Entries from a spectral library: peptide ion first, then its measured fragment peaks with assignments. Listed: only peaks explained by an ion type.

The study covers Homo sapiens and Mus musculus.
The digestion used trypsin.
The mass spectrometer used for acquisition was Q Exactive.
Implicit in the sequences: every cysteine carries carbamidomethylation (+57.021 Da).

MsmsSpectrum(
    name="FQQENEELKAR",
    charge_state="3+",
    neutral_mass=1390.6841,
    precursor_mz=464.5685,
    x=np.array([101.071,102.055,112.087,120.081,175.118,246.155,259.109,276.134,299.688,374.250,430.233,485.751,487.334,494.756,549.778,550.274,558.779,613.809,614.302,616.377,745.418,859.461,988.493]),
    y=np.array([7,10,4,100,23,14,7,10,3,11,7,5,12,6,26,28,7,9,19,10,6,9,4]),
    annotation=["Imm-Q","Imm-E","Imm-R-NH3","Imm-F","y1","y2","b2-NH3","b2","y5-H2O++","y3","y7++","y8-H2O++","y4","y8++","y9-H2O++","y9-NH3++","y9++","y10-H2O++","y10-NH3++","y5","y6","y7","y8"]
)
Match probability: 99%

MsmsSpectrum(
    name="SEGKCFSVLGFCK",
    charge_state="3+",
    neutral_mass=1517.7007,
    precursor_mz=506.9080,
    x=np.array([120.080,129.102,130.086,133.042,147.112,186.123,189.086,217.081,280.109,289.132,290.115,307.142,308.105,312.660,318.180,346.150,365.125,389.661,395.137,454.211,511.231,562.230,624.314,651.815,709.293,723.382,778.314,796.325,810.412,895.395,957.475,1117.519]),
    y=np.array([50,44,6,29,13,16,48,32,6,12,6,62,11,7,6,7,8,9,7,20,100,9,77,6,7,16,15,19,11,11,6,8]),
    annotation=["Imm-F","y1-H2O","y1-NH3","Imm-C(cam)","y1","int. GK","a2","b2","int. CF-CO","y2-H2O","y2-NH3","y2","int. CF","y5++","int. LGF","b6-H2O++","int. GFC","b7-H2O++","int. CFS","y3","y4","b5","y5","y11++","b6","y6","b7-H2O","b7","y7","b8","y8","y9"]
)
Match probability: 99%

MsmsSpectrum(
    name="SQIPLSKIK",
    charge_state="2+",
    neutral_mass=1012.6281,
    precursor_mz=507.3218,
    x=np.array([84.045,84.081,86.097,101.071,129.102,130.086,147.112,183.148,188.102,198.087,198.124,199.071,211.143,216.097,216.133,260.196,298.176,329.181,329.218,343.233,388.290,399.775,426.272,475.323,539.355,588.404,667.447,685.459,798.541]),
    y=np.array([3,11,12,2,23,3,5,1,3,2,1,6,2,100,6,1,3,8,1,7,2,2,7,3,10,2,1,56,13]),
    annotation=["Imm-Q-NH3","Imm-K-NH3","Imm-L/I","Imm-Q","y1-H2O","y1-NH3","y1","int. IP-CO","a2","b2-H2O","int. SK-H2O","b2-NH3","int. IP","b2","int. SK","y2","int. PLS","b3","int. LSK","y6++","y3","y7++","int. PLSK","y4","int. PLSKI","y5","y6-H2O","y6","y7"]
)
Match probability: 99%